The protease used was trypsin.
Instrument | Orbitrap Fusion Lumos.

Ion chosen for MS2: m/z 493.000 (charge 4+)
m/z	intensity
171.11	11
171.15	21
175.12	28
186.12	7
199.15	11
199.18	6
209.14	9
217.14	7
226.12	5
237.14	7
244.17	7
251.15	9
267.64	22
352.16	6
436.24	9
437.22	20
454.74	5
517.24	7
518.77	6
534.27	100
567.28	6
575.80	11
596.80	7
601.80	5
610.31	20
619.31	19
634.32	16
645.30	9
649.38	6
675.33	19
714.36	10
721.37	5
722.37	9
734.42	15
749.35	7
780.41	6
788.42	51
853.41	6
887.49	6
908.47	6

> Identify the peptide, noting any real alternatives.
KNVLGHMQQGGSPTPFDR
Certainty: firm, 99%
Also possible: -

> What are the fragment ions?
175.12 is y1 +R | 437.22 is y3 +FD | 534.27 is y4 +P | 267.64 is y4^2 | 649.38 is b6 | 454.74 is b8^2 +MQ | 518.77 is b9^2 +Q | 575.80 is b11^2 +GG | 619.31 is b12^2 +S | 517.24 is y4-NH3 | 714.36 is y6-H2O | 226.12 is b2-NH3 | 567.28 is b11-NH3^2 | 610.31 is b12-H2O^2 | 171.11 is internal LG

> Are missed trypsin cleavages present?
The peptide has 1, after K1.